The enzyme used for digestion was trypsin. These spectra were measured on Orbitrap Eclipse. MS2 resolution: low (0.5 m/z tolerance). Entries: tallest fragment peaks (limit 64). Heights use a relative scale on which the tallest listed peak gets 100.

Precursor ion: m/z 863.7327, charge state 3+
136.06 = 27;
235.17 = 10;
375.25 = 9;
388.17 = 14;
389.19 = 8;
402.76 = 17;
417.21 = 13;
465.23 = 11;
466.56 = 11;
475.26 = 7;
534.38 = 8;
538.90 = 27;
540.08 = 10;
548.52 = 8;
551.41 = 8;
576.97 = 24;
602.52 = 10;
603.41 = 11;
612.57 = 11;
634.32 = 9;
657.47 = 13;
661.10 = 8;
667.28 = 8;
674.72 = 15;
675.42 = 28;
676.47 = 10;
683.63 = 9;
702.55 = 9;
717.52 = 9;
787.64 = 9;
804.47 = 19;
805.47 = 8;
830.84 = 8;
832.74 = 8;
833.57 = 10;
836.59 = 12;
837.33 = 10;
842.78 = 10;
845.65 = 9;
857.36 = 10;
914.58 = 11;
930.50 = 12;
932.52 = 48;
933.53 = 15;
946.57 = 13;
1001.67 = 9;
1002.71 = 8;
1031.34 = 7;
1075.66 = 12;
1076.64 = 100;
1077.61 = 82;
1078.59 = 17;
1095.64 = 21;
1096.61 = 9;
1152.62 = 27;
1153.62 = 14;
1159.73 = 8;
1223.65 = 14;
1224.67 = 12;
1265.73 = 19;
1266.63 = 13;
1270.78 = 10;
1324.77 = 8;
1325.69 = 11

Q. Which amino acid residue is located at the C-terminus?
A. Lysine, written K.

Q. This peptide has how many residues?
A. It has 22 residues.

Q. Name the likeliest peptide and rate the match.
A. HPDDPLEQYGLTM(ox)PDFDNLLDK
Certainty: 0.99

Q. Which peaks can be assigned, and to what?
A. Y immonium (136.06) | b2 (235.17) | y3 (375.25) | b7++ (402.76) | b4 (465.23) | a5 (534.38) | y9++ (538.90) | b9++ (548.52) | b10++ (576.97) | y5 (602.52) | y10++ (612.57) | b6-H2O (657.47) | b6 (675.42) | b6 iso1 (676.47) | y6 (717.52) | b7 (804.47) | b7 iso1 (805.47) | b8-H2O (914.58) | b8 (932.52) | b8 iso1 (933.53) | y9 (1076.64) | y9 iso1 (1077.61) | b9 (1095.64) | b9 iso1 (1096.61) | b10 (1152.62) | b10 iso1 (1153.62) | y10 (1223.65) | y10 iso1 (1224.67) | b11 (1265.73) | b11 iso1 (1266.63) | y11 (1324.77)

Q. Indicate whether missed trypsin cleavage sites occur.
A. Missed sites: 0.

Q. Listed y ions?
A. y3, y5, y6, y9, y10 and y11.

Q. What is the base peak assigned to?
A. Assignment for m/z 1076.64: y9, i.e. the last 9 residues (PDFDNLLDK), charge 1+.